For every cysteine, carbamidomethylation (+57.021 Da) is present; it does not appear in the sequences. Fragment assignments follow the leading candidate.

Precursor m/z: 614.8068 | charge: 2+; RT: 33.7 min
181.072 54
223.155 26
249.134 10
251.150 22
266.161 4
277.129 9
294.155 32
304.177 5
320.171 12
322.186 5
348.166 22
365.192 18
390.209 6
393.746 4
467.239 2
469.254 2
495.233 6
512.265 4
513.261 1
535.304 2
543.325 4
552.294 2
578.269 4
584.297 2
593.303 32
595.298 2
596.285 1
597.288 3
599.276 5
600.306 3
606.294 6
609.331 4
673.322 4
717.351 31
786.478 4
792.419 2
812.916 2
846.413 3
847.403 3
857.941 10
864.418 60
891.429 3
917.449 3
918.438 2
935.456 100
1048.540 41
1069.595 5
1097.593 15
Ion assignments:
mz,ion
390.21,y3
717.35,y6
864.42,y7
935.46,y8
1048.54,y9
181.07,b1
294.16,b2
365.19,b3
512.27,b4
599.28,y5-NH3
846.41,y7-H2O
917.45,y8-H2O
918.44,y8-NH3
595.30,b5-H2O
266.16,a2
606.29,p-NH3^2+
Plausible peptides:
  (+43.01)-HIAFTPESQR (99%)
Chemical formula: C53H81N17O17
Error: -0.5 ppm
Bond coverage: 5 of 9
Protein: Serine/threonine-protein phosphatase 6 regulatory subunit 3 (PPP6R3, Q5H9R7)
Position in protein: 627-636

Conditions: Source organism: Homo sapiens. Sample conditions: strain: BT-474; material: cultured breast cancer cells; extract: full proteome, hydrophilic strong anion exchange fractionation; fraction: 5. Proteins were digested with trypsin. Dissociation method: HCD.